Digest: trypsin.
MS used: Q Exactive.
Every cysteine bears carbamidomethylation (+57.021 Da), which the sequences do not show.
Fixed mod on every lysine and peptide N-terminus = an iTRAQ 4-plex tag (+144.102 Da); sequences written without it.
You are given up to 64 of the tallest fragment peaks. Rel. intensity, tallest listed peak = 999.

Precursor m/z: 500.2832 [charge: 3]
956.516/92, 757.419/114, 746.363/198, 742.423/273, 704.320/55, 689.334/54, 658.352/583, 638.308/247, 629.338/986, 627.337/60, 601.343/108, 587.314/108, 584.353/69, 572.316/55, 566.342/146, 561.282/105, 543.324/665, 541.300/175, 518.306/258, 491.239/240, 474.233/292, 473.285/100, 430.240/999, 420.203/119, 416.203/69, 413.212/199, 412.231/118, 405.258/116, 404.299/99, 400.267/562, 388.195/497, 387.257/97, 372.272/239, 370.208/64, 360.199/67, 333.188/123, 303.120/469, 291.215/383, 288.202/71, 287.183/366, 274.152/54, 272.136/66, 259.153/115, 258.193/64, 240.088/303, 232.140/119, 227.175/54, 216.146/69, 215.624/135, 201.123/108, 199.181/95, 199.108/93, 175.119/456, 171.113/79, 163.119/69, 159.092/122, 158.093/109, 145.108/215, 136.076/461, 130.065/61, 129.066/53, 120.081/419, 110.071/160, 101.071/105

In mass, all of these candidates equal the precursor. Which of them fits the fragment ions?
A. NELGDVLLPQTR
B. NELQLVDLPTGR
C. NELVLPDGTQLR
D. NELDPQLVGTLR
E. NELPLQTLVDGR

B: NELQLVDLPTGR.

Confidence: secure, 99%
Assignments: y4 430.240, b4 629.338, y5 543.324, y6 658.352, b2 388.195, y1 175.119, b5 742.423, whole tag 145.108, y4-NH3 413.212, y4++ 215.624, y3 333.188, y2 232.140, y4-H2O 412.231, b1 259.153, y7 757.419, y1-NH3 158.093, a4 601.343, immonium Q 101.071, a3 473.285, internal PT 199.108, b7 956.516, internal PT-CO 171.113, a2 360.199, y7-H2O++ 370.208